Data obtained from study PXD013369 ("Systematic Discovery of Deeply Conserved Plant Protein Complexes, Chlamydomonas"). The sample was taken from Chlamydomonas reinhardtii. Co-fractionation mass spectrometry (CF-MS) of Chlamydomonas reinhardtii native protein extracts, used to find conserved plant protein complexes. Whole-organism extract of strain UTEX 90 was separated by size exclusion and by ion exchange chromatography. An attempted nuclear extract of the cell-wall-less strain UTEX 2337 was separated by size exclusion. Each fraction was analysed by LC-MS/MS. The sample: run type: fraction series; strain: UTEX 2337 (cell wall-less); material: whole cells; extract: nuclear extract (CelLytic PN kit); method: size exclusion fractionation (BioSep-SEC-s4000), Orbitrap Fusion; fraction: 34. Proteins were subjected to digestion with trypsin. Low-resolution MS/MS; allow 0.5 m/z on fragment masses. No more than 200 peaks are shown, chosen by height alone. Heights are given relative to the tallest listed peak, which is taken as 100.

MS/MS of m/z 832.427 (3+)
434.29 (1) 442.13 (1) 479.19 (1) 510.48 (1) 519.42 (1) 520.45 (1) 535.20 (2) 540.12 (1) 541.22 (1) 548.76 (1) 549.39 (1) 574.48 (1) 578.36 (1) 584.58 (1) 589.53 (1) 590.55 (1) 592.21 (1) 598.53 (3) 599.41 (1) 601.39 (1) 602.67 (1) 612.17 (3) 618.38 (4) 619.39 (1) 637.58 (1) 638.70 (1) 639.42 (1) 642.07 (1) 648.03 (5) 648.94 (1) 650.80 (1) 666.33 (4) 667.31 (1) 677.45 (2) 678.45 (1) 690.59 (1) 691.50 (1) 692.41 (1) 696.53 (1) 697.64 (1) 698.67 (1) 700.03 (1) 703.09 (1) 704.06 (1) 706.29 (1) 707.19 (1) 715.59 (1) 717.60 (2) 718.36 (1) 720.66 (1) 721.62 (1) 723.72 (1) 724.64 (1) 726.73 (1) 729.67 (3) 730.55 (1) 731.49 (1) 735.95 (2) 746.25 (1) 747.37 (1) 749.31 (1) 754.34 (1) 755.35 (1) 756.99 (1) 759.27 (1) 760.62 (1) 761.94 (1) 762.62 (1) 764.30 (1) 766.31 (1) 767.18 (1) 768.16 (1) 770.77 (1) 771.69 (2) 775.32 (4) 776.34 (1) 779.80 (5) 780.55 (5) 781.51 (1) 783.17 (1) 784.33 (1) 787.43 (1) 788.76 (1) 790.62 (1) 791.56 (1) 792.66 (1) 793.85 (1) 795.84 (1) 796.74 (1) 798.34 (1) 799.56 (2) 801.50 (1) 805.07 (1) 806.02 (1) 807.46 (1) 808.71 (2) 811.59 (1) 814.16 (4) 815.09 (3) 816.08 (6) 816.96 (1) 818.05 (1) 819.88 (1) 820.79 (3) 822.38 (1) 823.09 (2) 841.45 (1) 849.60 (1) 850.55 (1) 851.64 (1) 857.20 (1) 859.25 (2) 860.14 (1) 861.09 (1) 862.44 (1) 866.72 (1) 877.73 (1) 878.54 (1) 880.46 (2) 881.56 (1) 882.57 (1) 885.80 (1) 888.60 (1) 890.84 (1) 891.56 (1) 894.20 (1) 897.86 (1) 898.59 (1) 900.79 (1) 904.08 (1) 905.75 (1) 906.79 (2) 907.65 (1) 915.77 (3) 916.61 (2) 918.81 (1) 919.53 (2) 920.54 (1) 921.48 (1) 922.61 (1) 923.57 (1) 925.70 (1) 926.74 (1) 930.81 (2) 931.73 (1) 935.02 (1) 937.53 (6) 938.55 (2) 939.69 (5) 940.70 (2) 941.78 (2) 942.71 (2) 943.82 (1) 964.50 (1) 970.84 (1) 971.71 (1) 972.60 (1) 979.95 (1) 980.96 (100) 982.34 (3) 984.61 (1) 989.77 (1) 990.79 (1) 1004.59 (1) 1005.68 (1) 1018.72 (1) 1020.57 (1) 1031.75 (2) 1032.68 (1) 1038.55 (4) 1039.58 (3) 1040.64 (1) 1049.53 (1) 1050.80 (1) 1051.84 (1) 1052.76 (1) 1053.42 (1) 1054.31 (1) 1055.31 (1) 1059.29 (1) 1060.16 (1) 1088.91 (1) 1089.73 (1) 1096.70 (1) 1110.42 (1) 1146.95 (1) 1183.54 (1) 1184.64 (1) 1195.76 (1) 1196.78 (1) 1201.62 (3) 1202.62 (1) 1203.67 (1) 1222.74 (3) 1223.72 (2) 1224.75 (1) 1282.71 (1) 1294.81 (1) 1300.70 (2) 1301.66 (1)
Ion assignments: 666.33 is y6, 880.46 is y8, 937.53 is y9, 1038.55 is y10, 1201.62 is y11, 939.69 is y18 2+, 618.38 is b5, 598.53 is b11 2+, 648.03 is b12 2+, 729.67 is b13 2+, 915.77 is b17 2+, 980.96 is b18 2+, 919.53 is y9-H2O, 619.39 is b5 M+1, 667.31 is y6 M+1, 881.56 is y8 M+1, 920.54 is y9-H2O M+1, 938.55 is y9 M+1, 1039.58 is y10 M+1, 1202.62 is y11 M+1
Leading candidate: LYNKVPPNGLVVYTGTIMTDDGK
Probability correct: 99%
Monoisotopic mass: 2494.2778 Da
Matched intensity: 46%
Bonds covered: 8 of 22
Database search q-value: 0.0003
Stretches of unproven order: L1-V5, P6-V11, T16-I17, T19-K23